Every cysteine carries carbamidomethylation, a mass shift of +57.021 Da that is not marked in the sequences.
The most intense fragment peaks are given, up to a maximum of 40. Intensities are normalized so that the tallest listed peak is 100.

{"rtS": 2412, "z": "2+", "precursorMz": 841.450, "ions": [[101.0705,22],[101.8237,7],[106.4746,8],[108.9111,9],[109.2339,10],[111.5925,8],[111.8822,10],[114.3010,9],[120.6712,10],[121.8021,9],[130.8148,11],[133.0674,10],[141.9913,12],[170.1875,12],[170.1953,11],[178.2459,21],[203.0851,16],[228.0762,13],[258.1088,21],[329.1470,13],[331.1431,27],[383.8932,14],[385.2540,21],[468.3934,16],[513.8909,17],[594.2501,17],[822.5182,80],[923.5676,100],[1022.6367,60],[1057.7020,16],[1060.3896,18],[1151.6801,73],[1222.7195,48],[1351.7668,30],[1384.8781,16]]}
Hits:
- AMQEAEVTPLVQPIR [confident]
Modifications: none | Chemical formula: C73H124N20O23S | Calculated monoisotopic mass: 1680.8869 Da | Explained intensity: 64% | Cleavages seen: 8 of 14 | Protein: Peptidase T (pepT, A0A2A6EH26) | Neutral mass: 1680.885 Da | Order not shown by the fragments: A1-M2, P9-Q12, P13-R15
Fragment annotation:
| m/z | ion |
|---|---|
| 101.0705 | imm(Q) |
| 203.0851 | b2 |
| 258.1088 | internal QE |
| 329.1470 | internal QEA |
| 331.1431 | b3 |
| 385.2540 | y3 |
| 822.5182 | y7 |
| 923.5676 | y8 |
| 1022.6367 | y9 |
| 1151.6801 | y10 |
| 1222.7195 | y11 |
| 1351.7668 | y12 |

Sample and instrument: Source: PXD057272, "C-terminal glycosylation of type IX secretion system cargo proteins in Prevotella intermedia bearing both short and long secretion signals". organism=Prevotella intermedia ATCC 25611 = DSM 20706. Conditions of this sample: strain: ATCC 25611; medium: brain-heart infusion and tryptic soy broth with hemin, vitamin K and cysteine; time: 24 h growth. Digested with trypsin. Spectra from Orbitrap Fusion Lumos.